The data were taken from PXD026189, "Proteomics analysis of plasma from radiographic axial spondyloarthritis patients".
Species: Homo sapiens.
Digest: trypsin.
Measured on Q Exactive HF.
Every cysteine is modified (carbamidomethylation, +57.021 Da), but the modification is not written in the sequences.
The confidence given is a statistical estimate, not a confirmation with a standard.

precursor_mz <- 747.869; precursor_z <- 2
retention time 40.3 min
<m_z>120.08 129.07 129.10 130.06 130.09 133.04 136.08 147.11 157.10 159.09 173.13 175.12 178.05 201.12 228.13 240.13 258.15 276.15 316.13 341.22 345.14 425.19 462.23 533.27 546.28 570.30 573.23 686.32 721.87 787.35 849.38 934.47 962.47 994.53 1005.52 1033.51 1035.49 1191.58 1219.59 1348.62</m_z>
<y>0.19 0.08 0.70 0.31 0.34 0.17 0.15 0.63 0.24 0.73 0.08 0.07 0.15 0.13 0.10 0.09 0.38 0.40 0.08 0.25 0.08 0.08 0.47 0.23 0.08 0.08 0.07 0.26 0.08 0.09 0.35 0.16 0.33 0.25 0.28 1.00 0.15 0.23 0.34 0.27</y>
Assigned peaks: int GA 129.07; y1-H2O 129.10; y1-NH3 130.09; immonium Y 136.08; y1 147.11; immonium W 159.09; y2-H2O 258.15; y2 276.15; int WE 316.13; b9++ 425.19; y3 462.23; y4 533.27; b9 849.38; a10 934.47; b10 962.47; a11 1005.52; b11 1033.51; b12 1219.59; b13 1348.62
Possible peptides:
1. GGRSEYGAALAWEK [0.90]
Chemical formula: C66H99N19O21; Theoretical neutral mass: 1493.7263 Da; Matched intensity: 69%; Backbone bonds with an ion: 5 of 13